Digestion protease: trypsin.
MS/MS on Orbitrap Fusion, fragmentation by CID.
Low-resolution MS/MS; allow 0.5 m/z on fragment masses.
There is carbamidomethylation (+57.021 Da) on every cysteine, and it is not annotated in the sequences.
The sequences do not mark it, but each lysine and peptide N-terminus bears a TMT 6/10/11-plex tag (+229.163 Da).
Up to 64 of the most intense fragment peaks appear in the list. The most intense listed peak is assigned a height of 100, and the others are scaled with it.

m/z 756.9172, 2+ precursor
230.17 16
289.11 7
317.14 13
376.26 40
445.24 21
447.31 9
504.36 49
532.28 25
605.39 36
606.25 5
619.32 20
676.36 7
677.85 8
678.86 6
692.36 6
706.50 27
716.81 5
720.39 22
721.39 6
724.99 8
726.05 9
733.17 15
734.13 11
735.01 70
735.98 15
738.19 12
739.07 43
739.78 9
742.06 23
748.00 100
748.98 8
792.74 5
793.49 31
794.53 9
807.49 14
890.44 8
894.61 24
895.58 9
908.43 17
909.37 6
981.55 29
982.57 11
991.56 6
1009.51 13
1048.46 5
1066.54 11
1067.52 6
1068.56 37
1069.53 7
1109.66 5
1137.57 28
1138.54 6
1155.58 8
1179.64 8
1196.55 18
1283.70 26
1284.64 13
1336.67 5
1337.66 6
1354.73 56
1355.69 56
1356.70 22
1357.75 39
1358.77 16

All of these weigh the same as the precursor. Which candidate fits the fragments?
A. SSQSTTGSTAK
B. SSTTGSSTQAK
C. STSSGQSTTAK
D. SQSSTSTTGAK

D
Count the b and y ions that match: 14 for A, 10 for B, 8 for C and 20 for D.

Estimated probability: 0.99
Explained peaks:
289.11,a1
317.14,b1
376.26,y1
445.24,b2
447.31,y2
504.36,y3 or a3
532.28,b3
605.39,y4
606.25,y4 isotope
619.32,b4
692.36,a5
706.50,y5
720.39,b5
721.39,b5 isotope
748.00,p-H2O++
793.49,y6
794.53,y6 isotope
807.49,b6
890.44,b7-H2O
894.61,y7
895.58,y7 isotope
908.43,b7
909.37,b7 isotope
981.55,y8
982.57,y8 isotope
991.56,b8-H2O
1009.51,b8
1048.46,b9-H2O
1066.54,b9
1067.52,b9 isotope
1068.56,y9
1069.53,y9 isotope
1109.66,a10
1137.57,b10
1138.54,b10 isotope
1179.64,y10-NH3
1196.55,y10